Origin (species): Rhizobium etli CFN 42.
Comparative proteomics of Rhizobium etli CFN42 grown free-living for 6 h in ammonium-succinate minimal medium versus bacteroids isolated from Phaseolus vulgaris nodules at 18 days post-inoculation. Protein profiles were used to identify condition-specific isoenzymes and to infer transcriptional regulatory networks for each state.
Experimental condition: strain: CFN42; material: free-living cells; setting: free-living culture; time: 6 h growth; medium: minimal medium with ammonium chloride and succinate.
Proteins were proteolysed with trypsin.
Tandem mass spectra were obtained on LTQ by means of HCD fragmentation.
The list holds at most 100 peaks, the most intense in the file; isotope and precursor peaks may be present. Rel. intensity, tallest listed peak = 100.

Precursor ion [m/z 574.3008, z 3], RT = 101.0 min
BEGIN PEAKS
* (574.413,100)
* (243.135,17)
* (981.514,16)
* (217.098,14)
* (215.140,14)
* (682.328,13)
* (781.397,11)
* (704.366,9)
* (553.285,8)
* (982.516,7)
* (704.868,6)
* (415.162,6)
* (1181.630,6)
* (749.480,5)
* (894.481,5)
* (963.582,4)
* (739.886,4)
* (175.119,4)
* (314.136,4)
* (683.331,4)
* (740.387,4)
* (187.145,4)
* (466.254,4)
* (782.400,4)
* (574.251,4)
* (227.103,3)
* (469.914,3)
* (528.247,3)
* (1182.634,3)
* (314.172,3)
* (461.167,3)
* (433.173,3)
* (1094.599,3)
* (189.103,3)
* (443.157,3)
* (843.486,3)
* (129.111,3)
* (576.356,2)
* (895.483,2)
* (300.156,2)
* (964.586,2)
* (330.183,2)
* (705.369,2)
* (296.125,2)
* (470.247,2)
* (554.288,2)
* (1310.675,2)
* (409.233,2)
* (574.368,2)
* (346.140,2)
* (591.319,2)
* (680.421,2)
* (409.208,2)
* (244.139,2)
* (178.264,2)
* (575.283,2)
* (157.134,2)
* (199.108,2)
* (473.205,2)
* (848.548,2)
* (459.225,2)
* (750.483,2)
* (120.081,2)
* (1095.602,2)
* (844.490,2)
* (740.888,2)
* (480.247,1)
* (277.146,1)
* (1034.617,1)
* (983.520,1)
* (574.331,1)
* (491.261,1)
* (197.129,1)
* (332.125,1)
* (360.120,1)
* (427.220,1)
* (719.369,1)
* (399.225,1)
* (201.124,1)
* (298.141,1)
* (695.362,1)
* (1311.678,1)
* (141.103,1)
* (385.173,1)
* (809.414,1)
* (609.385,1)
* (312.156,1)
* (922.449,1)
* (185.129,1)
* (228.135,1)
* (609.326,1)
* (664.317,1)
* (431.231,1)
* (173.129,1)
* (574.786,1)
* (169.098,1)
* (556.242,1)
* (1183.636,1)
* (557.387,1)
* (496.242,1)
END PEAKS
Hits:
1. LEAPESISLVESGPHR - near certain, 99%
Chemical formula: C74H121N21O26
Error: +0.8 ppm
Cleavages seen: 13 of 15
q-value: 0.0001
Order taken from the database: L1-E2, P14-H15
Ions assigned: 175.12: y1, 409.23: y3, 466.25: y4, 553.29: y5, 277.15: y5^2, 682.33: y6, 781.40: y7, 894.48: y8, 981.51: y9, 491.26: y9^2, 1094.60: y10, 1181.63: y11, 591.32: y11^2, 1310.68: y12, 704.37: y13^2, 469.91: y13^3, 739.89: y14^2, 243.14: b2, 314.17: b3, 664.32: y6-H2O, 695.36: y13-H2O^2, 215.14: a2, 141.10: int. AP-CO, 169.10: int. AP, 173.13: int. SI-CO, 199.11: int. PE-CO, 201.12: int. SI, 227.10: int. PE, 296.13: int. PES-H2O, 298.14: int. EAP, 314.14: int. PES, 385.17: int. APES, 427.22: int. PESI, 244.14: b2 M+1, 470.25: y13^3 M+1, 554.29: y5 M+1, 683.33: y6 M+1, 704.87: y13^2 M+1, 705.37: y13^2 M+2, 740.39: y14^2 M+1, 740.89: y14^2 M+2, 782.40: y7 M+1, 895.48: y8 M+1, 982.52: y9 M+1, 983.52: y9 M+2, 1095.60: y10 M+1, 1182.63: y11 M+1, 1183.64: y11 M+2, 1311.68: y12 M+1